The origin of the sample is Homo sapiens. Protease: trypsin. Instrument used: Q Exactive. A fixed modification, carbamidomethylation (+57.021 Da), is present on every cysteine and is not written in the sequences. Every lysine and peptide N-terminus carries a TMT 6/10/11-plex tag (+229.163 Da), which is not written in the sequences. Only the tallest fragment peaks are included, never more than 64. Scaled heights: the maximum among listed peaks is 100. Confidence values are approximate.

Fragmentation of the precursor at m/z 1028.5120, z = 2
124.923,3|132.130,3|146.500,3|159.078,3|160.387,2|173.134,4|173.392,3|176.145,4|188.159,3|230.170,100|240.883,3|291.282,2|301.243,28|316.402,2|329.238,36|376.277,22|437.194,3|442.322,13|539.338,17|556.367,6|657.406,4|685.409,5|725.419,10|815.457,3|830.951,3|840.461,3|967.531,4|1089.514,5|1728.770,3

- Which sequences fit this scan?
  1. VLNEECDQNWYK - confident, 99%

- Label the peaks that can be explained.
  230.170 → tag ion
301.243 → a1
329.238 → b1
376.277 → y1
442.322 → b2
539.338 → y2
556.367 → b3
685.409 → b4
725.419 → y3
967.531 → y5
1089.514 → b7

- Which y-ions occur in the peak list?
  y1, y2, y3 and y5.

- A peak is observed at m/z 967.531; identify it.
  The m/z 967.531 peak is y5, meaning the last 5 residues (QNWYK), charge 1+.

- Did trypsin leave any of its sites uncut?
  None present.